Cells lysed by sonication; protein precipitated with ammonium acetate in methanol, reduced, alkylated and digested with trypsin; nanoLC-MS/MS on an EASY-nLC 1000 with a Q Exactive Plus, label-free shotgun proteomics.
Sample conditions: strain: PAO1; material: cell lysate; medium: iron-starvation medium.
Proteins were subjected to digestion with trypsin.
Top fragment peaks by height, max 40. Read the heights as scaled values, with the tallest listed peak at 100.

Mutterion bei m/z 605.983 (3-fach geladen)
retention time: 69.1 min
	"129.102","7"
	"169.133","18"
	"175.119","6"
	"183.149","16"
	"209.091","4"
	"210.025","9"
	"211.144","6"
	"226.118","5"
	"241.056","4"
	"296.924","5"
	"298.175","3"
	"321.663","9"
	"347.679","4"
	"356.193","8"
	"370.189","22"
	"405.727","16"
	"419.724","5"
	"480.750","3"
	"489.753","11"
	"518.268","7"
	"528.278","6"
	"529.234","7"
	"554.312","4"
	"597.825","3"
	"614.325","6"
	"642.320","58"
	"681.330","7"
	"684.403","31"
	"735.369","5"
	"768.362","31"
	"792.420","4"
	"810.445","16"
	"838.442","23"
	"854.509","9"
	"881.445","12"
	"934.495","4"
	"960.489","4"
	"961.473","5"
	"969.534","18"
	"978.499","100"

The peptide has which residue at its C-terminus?
The residue is arginine (R).

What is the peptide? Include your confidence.
IDREQPVPLSYSQQR, confident, 99%

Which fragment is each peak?
175.12 = y1, 183.15 = internal-PL-CO, 211.14 = internal-PL, 226.12 = internal-QP, 298.18 = internal-PLS, 321.66 = b5²⁺, 370.19 = b6²⁺, 419.72 = b7²⁺, 480.75 = y8-H2O²⁺, 489.75 = y8²⁺, 518.27 = y4, 529.23 = internal-DREQ, 614.33 = a5, 642.32 = b5, 681.33 = y5, 768.36 = y6, 810.45 = a7, 838.44 = b7, 881.45 = y7, 960.49 = y8-H2O, 961.47 = y8-NH3, 978.50 = y8